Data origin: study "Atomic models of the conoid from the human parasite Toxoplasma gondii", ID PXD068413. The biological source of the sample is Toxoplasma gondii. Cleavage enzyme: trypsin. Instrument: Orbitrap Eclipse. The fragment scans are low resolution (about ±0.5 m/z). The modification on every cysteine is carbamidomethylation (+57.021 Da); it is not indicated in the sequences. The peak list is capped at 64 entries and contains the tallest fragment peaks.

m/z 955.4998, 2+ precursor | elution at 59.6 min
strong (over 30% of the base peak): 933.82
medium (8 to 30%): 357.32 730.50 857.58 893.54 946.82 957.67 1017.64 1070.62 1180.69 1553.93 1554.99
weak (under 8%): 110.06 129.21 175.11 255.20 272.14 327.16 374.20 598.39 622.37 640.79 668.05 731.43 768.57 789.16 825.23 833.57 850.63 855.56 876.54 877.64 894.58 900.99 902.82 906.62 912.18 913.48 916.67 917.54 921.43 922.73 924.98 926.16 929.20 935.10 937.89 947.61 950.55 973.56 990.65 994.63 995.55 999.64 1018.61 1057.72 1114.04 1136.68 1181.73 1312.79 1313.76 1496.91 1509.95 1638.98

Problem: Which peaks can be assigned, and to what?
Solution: y(1) 175.11; y(2) 272.14; y(5) 598.39; y(8) 893.54; y(9) 994.63; y(10) 1180.69; y(13) 1553.93; y(14)^2 855.56; b(3) 357.32; b(6) 730.50; b(7) 916.67; b(8) 1017.64; b(11) 1312.79; b(14) 1638.98; y(2)-NH3 255.20; y(8)-NH3 876.54; b(8)-H2O 999.64; a(13) 1509.95; precursor-H2O^2 946.82; y(8)-NH3 13C 877.64; y(8) 13C 894.58; b(7) 13C 917.54; y(9) 13C 995.55; b(8) 13C 1018.61; y(10) 13C 1181.73; b(11) 13C 1313.76; y(13) 13C 1554.99

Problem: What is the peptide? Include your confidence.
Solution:
1. VTRPFEWTPPTPQTPR	confident

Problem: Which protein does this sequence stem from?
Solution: Uncharacterized protein (TGME49_320030, A0A125YRH1), residues 119 to 134.

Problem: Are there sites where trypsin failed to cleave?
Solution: No, none.

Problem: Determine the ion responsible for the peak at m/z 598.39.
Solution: For m/z 598.39, the assignment is y(5): the last 5 residues (PQTPR), charge 1+.

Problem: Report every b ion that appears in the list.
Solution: b3, b6, b7, b8, b11 and b14.